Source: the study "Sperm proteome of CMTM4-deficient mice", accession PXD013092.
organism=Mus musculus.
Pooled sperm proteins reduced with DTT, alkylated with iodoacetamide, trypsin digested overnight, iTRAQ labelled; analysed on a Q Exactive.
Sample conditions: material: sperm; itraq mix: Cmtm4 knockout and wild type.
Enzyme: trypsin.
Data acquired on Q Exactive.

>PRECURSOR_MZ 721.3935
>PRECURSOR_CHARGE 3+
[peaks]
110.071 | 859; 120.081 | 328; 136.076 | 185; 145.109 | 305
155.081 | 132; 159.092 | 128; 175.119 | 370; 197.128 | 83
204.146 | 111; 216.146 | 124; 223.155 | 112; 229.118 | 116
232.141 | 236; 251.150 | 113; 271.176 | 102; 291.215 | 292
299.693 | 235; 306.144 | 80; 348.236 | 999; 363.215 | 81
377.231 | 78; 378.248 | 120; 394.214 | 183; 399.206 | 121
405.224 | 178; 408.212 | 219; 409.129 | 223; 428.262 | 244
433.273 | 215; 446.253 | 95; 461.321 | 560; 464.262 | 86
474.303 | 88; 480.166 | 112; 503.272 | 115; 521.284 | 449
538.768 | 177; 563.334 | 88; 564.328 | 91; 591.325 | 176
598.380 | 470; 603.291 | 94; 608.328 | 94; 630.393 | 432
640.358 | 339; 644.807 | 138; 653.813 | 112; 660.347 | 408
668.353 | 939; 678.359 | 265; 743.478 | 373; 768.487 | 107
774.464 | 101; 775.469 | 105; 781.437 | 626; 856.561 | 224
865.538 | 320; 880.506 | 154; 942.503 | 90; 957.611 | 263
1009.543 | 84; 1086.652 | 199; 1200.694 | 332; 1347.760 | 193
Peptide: (+144.10)-SPVYSHFNETLLGVSVIR (99%)
Bonds covered: 13 of 17
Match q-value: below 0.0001
Precursor neutral mass: 2161.159 Da
Order not shown by the fragments: P2-V3, G13-V14, S15-I17
Peak labels: 110.071 = imm. H, 120.081 = imm. F, 136.076 = imm. Y, 145.109 = intact tag, 175.119 = y1, 197.128 = int. PV, 204.146 = a1, 232.141 = b1, 271.176 = y2-NH3, 399.206 = b6-H2O^2+, 408.212 = b6^2+, 428.262 = b3, 474.303 = y4, 538.768 = b8^2+, 563.334 = a4, 591.325 = b4, 603.291 = b9^2+, 630.393 = y6, 644.807 = b10-H2O^2+, 653.813 = b10^2+, 660.347 = b5-H2O, 678.359 = b5, 743.478 = y7, 856.561 = y8, 957.611 = y9, 1086.652 = y10, 1200.694 = y11, 1347.760 = y12